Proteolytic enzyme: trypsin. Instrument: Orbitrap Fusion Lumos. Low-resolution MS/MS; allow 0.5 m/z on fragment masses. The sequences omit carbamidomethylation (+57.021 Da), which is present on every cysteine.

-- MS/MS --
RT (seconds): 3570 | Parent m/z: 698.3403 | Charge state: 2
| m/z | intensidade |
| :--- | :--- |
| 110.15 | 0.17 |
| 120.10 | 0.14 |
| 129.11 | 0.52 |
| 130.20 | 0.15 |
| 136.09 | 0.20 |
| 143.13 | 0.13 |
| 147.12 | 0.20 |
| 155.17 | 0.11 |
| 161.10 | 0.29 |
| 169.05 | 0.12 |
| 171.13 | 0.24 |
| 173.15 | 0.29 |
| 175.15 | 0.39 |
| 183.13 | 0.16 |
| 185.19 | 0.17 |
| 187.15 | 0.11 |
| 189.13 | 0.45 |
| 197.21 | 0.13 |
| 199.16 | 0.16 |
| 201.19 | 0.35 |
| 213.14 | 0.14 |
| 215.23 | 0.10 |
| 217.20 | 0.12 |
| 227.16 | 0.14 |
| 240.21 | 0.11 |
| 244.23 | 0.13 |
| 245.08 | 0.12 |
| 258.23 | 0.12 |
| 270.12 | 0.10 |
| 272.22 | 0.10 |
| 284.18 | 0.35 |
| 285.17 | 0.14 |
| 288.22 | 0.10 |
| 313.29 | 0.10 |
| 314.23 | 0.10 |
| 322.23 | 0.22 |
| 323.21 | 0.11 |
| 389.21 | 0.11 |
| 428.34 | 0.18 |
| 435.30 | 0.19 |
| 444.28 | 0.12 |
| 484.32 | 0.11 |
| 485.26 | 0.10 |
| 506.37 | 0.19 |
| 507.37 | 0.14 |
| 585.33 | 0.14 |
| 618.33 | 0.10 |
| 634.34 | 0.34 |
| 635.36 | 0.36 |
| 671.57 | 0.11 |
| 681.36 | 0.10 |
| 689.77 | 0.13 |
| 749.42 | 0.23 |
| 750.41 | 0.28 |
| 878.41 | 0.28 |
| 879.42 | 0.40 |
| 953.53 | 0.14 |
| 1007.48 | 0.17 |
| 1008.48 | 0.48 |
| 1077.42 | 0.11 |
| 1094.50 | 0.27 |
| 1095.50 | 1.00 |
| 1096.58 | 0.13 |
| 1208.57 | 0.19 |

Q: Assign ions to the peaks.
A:
mz,ion
175.15,y1+
322.23,y2+
435.30,y3+
506.37,y4+
634.34,y5+
749.42,y6+
878.41,y7+
1007.48,y8+
1094.50,y9+
189.13,b2+
389.21,b4+
171.13,b2-H2O+
284.18,b3-H2O+
161.10,a2+
120.10,Imm-F

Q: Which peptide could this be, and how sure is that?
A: TSLSEEDQALFR
Confidence in the match: 0.99
Alternatives: none found

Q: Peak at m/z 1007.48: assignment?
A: The peak at m/z 1007.48 is y8+: the last 8 residues (EEDQALFR), charge 1+.

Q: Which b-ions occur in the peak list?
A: b2 and b4.

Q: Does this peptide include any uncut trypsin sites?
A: No missed cleavages.